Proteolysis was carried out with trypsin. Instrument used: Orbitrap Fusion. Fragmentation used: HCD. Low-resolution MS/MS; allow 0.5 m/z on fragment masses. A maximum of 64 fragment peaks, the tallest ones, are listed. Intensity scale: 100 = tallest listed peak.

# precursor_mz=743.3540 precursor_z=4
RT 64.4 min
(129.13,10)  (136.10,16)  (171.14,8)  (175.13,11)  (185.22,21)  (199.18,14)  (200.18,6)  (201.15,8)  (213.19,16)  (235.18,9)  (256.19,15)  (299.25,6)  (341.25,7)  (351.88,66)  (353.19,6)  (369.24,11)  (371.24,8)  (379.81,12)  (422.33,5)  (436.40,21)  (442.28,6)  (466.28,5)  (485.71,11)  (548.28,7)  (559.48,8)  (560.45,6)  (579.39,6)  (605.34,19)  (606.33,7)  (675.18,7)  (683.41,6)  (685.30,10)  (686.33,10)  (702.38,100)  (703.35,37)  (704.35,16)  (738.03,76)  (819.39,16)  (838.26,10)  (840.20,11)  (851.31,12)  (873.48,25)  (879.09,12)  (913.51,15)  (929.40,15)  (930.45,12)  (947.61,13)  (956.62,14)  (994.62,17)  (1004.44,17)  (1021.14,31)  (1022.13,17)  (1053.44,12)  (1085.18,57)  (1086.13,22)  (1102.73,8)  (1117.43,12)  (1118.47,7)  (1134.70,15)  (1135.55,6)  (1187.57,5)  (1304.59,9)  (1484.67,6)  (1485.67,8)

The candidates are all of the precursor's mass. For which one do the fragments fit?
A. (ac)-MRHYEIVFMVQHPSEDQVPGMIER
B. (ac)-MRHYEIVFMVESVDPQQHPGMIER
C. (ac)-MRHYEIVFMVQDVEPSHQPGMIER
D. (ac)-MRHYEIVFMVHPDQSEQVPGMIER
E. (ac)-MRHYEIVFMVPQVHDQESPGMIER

D fits best. The number of matched b and y ions is 15 for A, 13 for B, 12 for C, 18 for D and 14 for E.

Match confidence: confident
Peak identities:
136.10  immonium Y
175.13  y1
351.88  y6^2
548.28  y4
605.34  y5
606.33  y5 13C
675.18  b10^2
685.30  y6-NH3
702.38  y6
703.35  y6 13C
738.03  y19^3
913.51  b14^2
929.40  y8
1021.14  b16^2
1085.18  b17^2